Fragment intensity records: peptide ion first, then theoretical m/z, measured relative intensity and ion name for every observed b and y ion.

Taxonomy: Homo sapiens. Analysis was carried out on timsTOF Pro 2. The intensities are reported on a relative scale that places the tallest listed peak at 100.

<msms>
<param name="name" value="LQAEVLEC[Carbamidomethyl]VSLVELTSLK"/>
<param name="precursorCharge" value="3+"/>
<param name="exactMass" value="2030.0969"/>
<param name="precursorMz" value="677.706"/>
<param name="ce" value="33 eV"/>
<peak_mz>1377.73 1248.69 1129.56 989.59 943.46 902.56 789.47 783.42 690.40 654.38 561.36 541.30 442.23 347.23 345.71 313.19 242.15</peak_mz>
<int>45 24 14 59 43 77 60 61 46 100 36 94 82 25 60 26 15</int>
<assignment>"y12" "y11" "b10" "y9" "b8" "y8" "y7" "b7" "y6" "b6" "y5" "b5" "b4" "y3" "y6^2" "b3" "b2"</assignment>
</msms>

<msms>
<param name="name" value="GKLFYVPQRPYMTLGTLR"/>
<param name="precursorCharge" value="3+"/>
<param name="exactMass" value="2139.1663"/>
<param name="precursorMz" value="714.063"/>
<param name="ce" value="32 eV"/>
<peak_mz>1051.56 978.03 921.49 847.96 847.96 791.44 791.42 766.42 716.89 708.41 609.34 604.33 526.28 446.28 446.27 299.21</peak_mz>
<int>22 76 28 73 55 19 28 68 100 14 7 49 23 24 27 30</int>
<assignment>"y9" "y16^2" "y15^2" "b14^2" "y14^2" "y7" "b13^2" "y13^2" "y12^2" "b6" "b5" "y10^2" "y9^2" "b4" "y4" "b3"</assignment>
</msms>

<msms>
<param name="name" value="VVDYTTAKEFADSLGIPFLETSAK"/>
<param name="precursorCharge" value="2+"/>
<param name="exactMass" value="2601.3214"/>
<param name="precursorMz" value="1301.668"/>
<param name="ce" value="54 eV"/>
<peak_mz>1597.77 1540.75 1062.58 1007.50 892.48 477.23</peak_mz>
<int>15 13 13 46 26 100</int>
<assignment>"b15" "b14" "y10" "b9" "y8" "b4"</assignment>
</msms>

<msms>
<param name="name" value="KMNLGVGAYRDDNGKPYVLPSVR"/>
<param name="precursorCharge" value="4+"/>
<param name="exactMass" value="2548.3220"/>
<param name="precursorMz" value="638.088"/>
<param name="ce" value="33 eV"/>
<peak_mz>1491.70 1145.60 1046.54 1032.04 1003.53 953.99 940.46 930.54 833.49 810.40 746.35 700.38 670.42 660.82 643.36 571.36 558.33 545.79 544.29 487.27 465.77 458.27</peak_mz>
<int>27 40 39 46 19 47 38 61 30 10 17 31 54 47 21 68 25 56 7 31 37 100</int>
<assignment>"b14" "y21^2" "b19^2" "y19^2" "y18^2" "y17^2" "b17^2" "y8" "y7" "b15^2" "b14^2" "b7" "y6" "b12^2" "b6" "y5" "y10^2" "b10^2" "b5" "b4" "y8^2" "y4"</assignment>
</msms>

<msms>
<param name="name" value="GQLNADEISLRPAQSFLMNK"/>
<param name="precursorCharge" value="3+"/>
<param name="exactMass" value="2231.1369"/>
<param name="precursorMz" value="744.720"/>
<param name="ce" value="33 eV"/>
<peak_mz>1035.53 1024.04 986.50 967.49 910.47 874.95 867.44 817.44 752.92 747.39 739.38 696.38 652.86 599.28 596.32 518.27 505.28 469.74 413.21 299.17 261.16</peak_mz>
<int>9 40 39 100 60 40 24 37 23 13 11 75 53 12 50 20 12 56 79 24 9</int>
<assignment>"y9" "y18^2" "b18^2" "y17^2" "y16^2" "y15^2" "y7" "y14^2" "y13^2" "b14^2" "y6" "y12^2" "y11^2" "b6" "y10^2" "y9^2" "y4" "y8^2" "b4" "b3" "y2"</assignment>
</msms>

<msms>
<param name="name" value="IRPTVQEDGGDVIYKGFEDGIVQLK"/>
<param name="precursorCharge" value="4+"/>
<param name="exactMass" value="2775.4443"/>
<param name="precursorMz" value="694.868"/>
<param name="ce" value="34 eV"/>
<peak_mz>1396.75 1380.71 1105.59 1048.57 901.50 824.46 804.95 755.42 698.88 695.42 657.43 634.32 617.35 567.36 487.32 470.25 468.29 388.26 270.19</peak_mz>
<int>10 30 22 15 51 10 76 58 42 75 39 41 100 65 68 72 23 21 86</int>
<assignment>"y12" "b13" "y10" "y9" "y8" "b7" "y14^2" "y13^2" "y12^2" "b6" "y6" "b12^2" "y11^2" "b5" "y4" "b8^2" "b4" "y3" "b2"</assignment>
</msms>

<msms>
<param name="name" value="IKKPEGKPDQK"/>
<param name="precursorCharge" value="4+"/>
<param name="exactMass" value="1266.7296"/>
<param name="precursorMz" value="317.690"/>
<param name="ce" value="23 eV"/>
<peak_mz>898.46 801.41 672.37 615.35 487.25 449.74 390.20 275.17</peak_mz>
<int>71 22 100 38 48 72 79 50</int>
<assignment>"y8" "y7" "y6" "y5" "y4" "y8^2" "y3" "y2"</assignment>
</msms>

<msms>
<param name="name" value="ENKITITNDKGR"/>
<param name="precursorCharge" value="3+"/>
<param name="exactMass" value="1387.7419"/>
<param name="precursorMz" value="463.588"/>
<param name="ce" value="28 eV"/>
<peak_mz>1017.57 904.48 803.44 699.40 690.35 589.31 586.32 573.34 509.29 485.27 475.26 452.75 402.22 372.19 360.24 345.68 295.16 232.14</peak_mz>
<int>6 34 21 16 100 51 3 6 16 41 20 26 21 13 70 17 3 21</int>
<assignment>"y9" "y8" "y7" "b6" "y6" "y5" "b5" "y10^2" "y9^2" "b4" "y4" "y8^2" "y7^2" "b3" "y3" "y6^2" "y5^2" "y2"</assignment>
</msms>

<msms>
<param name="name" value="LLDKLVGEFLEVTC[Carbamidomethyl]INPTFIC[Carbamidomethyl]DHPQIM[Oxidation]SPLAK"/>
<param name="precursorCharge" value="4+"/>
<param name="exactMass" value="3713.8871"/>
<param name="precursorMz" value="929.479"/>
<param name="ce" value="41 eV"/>
<peak_mz>1488.72 1412.67 1257.71 1180.07 1129.54 1128.67 1049.53 1015.58 1000.55 992.98 971.52 935.96 903.50 868.51 775.44 729.42 682.45 629.36 583.38 564.84 428.29 342.20</peak_mz>
<int>29 14 16 34 16 33 97 57 37 44 16 69 20 39 37 50 100 39 17 29 59 50</int>
<assignment>"y25^2" "y12" "b11" "y20^2" "y19^2" "b10" "y18^2" "b9" "y9" "y17^2" "b17^2" "y16^2" "y8" "b8" "y7" "b13^2" "b6" "b11^2" "b5" "b10^2" "y4" "b3"</assignment>
</msms>

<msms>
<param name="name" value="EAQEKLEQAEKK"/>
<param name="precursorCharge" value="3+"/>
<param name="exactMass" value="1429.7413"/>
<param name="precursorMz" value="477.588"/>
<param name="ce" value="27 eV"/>
<peak_mz>845.47 732.39 699.37 615.84 551.81 475.29</peak_mz>
<int>100 100 67 83 96 76</int>
<assignment>"y7" "y6" "b6" "y10^2" "y9^2" "y4"</assignment>
</msms>